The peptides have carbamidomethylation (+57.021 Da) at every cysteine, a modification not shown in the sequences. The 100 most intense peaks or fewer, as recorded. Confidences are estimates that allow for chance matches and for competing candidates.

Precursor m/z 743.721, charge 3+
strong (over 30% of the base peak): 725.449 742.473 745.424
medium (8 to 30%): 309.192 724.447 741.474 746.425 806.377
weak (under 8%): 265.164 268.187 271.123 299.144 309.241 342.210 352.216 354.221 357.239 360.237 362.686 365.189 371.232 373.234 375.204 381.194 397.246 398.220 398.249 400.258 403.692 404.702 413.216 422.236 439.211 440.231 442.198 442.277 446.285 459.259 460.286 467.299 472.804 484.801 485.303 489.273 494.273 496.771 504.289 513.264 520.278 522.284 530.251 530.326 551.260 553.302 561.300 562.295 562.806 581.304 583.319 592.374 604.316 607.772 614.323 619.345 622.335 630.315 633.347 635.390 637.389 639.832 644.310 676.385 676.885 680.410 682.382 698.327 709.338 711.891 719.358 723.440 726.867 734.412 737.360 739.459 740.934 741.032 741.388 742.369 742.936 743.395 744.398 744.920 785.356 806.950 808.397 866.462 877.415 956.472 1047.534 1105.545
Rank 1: HTAALQDKLFGGLAPTGGEMSK (fairly high)
Modifications: none | Molecular formula: C97H157N27O31S | Calculated mass: 2228.1260 Da | Source protein: Eukaryotic translation initiation factor 2A (LOC123401582, A0A8I6Y2M3) | Organism: Hordeum vulgare | Measured neutral mass: 2228.141 Da | Residues the ladder does not order: H1-A4, K8-L13, P15-E19, M20-K22
Fragment assignments: 365.189 [y3]; 806.377 [y8]; 403.692 [y8(2+)]; 877.415 [y9]; 439.211 [y9(2+)]; 381.194 [b4]; 494.273 [b5]; 622.335 [b6]; 737.360 [b7]; 719.358 [b7-H2O]

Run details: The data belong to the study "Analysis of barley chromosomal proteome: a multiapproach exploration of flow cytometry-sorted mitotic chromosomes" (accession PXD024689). The sample analysed here came from Hordeum vulgare. Sample conditions: strain: Morex. For digestion, trypsin was used. MS instrument: maXis.